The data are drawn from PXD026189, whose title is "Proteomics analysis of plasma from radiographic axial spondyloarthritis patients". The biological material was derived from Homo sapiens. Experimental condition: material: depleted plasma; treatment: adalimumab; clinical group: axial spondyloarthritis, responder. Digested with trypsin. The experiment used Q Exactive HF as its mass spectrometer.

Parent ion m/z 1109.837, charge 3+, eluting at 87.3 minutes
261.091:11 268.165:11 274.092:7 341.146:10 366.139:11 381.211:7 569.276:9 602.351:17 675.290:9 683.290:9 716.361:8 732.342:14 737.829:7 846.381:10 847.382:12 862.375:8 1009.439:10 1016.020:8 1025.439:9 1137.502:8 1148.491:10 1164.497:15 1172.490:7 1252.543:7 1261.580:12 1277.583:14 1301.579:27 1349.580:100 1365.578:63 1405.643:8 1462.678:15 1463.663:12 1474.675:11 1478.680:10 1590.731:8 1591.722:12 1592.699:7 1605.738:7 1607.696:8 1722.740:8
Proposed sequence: KDDIM(+15.99)LDEGMLQSLMELPDQYNYGMYAK, probability 0.75 or KDDIMLDEGM(+15.99)LQSLMELPDQYNYGMYAK, probability 0.25
Source protein: Complement component C8 alpha chain (C8A, P07357); Residues: 305-332
Marked peaks under the best match:
y11: 1349.58
b10: 1164.50
y12: 1462.68
y6: 732.34
b11: 1277.58
b7: 847.38
y13: 1591.72
b13-H2O: 1474.68
int. ME: 261.09
b3-H2O: 341.15
y7: 846.38
y8: 1009.44
y11²⁺: 675.29
y5: 569.28
y9: 1137.50
b12: 1405.64
y14: 1722.74
y3: 381.21
y10: 1252.54
b14: 1605.74
b13-H2O²⁺: 737.83